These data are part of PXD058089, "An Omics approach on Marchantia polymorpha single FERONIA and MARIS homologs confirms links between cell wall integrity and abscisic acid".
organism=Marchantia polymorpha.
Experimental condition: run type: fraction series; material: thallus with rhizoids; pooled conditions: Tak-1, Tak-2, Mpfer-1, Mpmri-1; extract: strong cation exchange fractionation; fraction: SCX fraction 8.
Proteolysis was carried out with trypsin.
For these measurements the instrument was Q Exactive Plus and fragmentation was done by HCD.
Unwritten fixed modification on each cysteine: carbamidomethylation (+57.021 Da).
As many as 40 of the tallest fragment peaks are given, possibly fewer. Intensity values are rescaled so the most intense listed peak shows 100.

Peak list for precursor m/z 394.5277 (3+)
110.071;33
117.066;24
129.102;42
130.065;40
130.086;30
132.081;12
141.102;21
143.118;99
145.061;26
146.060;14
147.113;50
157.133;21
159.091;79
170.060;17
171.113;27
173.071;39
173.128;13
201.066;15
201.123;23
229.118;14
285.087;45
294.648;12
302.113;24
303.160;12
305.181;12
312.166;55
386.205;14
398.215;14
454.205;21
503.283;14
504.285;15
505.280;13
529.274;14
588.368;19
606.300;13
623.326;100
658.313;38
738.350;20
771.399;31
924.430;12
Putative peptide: SGIWDPQNHK - 99%
Molecular formula: C52H76N16O16
Mass error: -1.1 ppm
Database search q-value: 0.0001
From protein: SMP-30/Gluconolactonase/LRE-like region domain-containing protein (AXG93_4034s1000, A0A176WNF5)
Residues: 22-31
Stretches of unproven order: S1-G2, P6-Q7, N8-H9
Fragment matches: 110.071 H immonium | 117.066 a(2)+ | 129.102 y(1)-H2O+ | 130.086 y(1)-NH3+ | 143.118 int(GI-CO) | 145.061 b(2)+ | 147.113 y(1)+ | 159.091 W immonium | 171.113 int(GI) | 302.113 int(WD) | 312.166 y(5)++ | 398.215 y(3)+ | 454.205 y(7)-NH3++ | 606.300 y(5)-NH3+ | 623.326 y(5)+ | 738.350 y(6)+ | 924.430 y(7)+